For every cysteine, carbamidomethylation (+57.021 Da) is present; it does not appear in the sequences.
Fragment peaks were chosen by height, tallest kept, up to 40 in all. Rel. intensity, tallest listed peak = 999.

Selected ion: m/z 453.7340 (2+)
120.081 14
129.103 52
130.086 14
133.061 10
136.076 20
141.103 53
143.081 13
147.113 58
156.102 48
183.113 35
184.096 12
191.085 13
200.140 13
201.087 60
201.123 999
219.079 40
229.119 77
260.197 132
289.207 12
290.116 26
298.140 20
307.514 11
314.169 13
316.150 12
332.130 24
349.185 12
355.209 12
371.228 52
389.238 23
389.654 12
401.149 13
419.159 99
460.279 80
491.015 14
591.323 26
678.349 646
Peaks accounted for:
a2: 201.123
y6: 678.349
y2: 260.197
internal SMAE: 419.159
y4: 460.279
b2: 229.119
internal AE: 201.087
y1: 147.113
y1-H2O: 129.103
y3-H2O: 371.228
internal SM: 219.079
y5: 591.323
internal SMA: 290.116
internal MAE: 332.130
y3: 389.238
b3-H2O: 298.140
y1-NH3: 130.086
internal AEL: 314.169
internal SM-CO: 191.085
b3: 316.150
Matches:
  DISMAELK [99%]
Modifications: none; Chemical formula: C38H67N9O14S; Protein: Protein SEY1 homolog (SEY1, Q8ILT5); Taxon: Plasmodium falciparum; Neutral mass: 905.453 Da; Residues whose order the peaks leave open: D1-I2

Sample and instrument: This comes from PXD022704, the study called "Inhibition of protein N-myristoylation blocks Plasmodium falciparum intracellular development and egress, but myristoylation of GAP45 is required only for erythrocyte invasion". The specimen is from Plasmodium falciparum 3D7. Conditions of this sample: strain: 3D7; material: schizont-stage parasites (saponin-lysed infected erythrocytes); treatment: vehicle (DMSO); time: 11 hours labelling, 34 to 45 hours post-invasion; medium: RPMI 1640 with Albumax II; extract: YnMyr-labelled proteins, neutravidin enriched. Digestion was done with trypsin. Tandem mass spectra were obtained on Q Exactive.